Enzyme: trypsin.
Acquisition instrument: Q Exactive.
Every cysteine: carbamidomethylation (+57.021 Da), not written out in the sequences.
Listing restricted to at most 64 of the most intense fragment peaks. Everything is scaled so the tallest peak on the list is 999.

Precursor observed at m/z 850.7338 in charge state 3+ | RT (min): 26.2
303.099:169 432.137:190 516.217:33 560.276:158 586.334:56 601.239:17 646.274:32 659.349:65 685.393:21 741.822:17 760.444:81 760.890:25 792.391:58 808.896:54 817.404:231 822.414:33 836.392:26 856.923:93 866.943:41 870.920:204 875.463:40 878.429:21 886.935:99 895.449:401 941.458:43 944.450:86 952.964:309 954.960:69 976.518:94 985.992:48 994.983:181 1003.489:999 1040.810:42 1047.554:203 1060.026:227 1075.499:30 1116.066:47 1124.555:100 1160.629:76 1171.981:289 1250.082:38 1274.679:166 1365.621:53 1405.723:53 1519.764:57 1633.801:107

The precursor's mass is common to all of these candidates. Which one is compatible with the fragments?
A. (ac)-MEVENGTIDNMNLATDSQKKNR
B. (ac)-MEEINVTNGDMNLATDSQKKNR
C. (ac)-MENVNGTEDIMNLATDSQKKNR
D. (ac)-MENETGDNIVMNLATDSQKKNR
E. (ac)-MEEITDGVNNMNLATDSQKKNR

The answer is (ac)-MEEITDGVNNMNLATDSQKKNR, option E.

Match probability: 0.99
Annotated peaks: y18++ = 1003.489 | y16++ = 895.449 | y17++ = 952.964 | y14++ = 817.404 | y19++ = 1060.026 | y9 = 1047.554 | b3 = 432.137 | y18-NH3++ = 994.983 | b2 = 303.099 | y11 = 1274.679 | y14 = 1633.801 | y20++ = 1124.555 | y16-NH3++ = 886.935 | y8 = 976.518 | y17-NH3++ = 944.450 | y6 = 760.444 | y10 = 1160.629 | y13 = 1519.764 | y14-NH3++ = 808.896 | y12 = 1405.723 | y15++ = 866.943 | y7 = 875.463 | b5 = 646.274